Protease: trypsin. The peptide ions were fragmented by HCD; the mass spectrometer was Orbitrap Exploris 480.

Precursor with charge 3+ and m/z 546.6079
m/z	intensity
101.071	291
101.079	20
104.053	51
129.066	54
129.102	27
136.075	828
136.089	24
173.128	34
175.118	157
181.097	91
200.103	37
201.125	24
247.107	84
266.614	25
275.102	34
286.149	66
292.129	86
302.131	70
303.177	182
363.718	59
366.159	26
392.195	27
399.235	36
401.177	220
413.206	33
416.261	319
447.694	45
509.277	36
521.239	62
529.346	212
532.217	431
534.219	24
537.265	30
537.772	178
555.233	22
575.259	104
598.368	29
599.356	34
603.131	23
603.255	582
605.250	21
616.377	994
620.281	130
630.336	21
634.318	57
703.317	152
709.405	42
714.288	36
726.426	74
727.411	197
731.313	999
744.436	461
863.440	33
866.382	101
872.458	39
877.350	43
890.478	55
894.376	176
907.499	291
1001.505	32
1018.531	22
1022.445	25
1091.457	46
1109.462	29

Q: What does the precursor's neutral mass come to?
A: 1636.802 Da, where the mass equals 3 times (m/z − 1.00728).

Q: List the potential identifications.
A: REDMAQYQSLIQR 0.99

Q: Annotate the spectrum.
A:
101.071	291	imm Q
101.079	20	?
104.053	51	imm M
129.066	54	?
129.102	27	?
136.075	828	imm Y
136.089	24	?
173.128	34	int SL-CO
175.118	157	y1
181.097	91	?
200.103	37	int AQ
201.125	24	int SL
247.107	84	?
266.614	25	b4++
275.102	34	?
286.149	66	b2
292.129	86	int QY
302.131	70	b5++
303.177	182	y2
363.718	59	y6-H2O++
366.159	26	b6++
392.195	27	?
399.235	36	y3-NH3
401.177	220	b3
413.206	33	?
416.261	319	y3
447.694	45	b7++
509.277	36	y8-H2O++
521.239	62	?
529.346	212	y4
532.217	431	b4
534.219	24	?
537.265	30	?
537.772	178	?
555.233	22	b9++
575.259	104	a5
598.368	29	y5-H2O
599.356	34	y5-NH3
603.131	23	?
603.255	582	b5
605.250	21	?
616.377	994	y5
620.281	130	?
630.336	21	?
634.318	57	?
703.317	152	a6
709.405	42	?
714.288	36	b6-NH3
726.426	74	y6-H2O
727.411	197	y6-NH3
731.313	999	b6
744.436	461	y6
863.440	33	?
866.382	101	a7
872.458	39	?
877.350	43	b7-NH3
890.478	55	y7-NH3
894.376	176	b7
907.499	291	y7
1001.505	32	?
1018.531	22	y8-NH3
1022.445	25	?
1091.457	46	b9-H2O
1109.462	29	b9

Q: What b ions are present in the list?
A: b2, b3, b4, b5, b6, b7 and b9.

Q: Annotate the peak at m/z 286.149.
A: The peak at m/z 286.149 is the ion b2, which here means the first 2 residues (RE), charge 1+.

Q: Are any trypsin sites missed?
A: Missed sites: 1, after R1.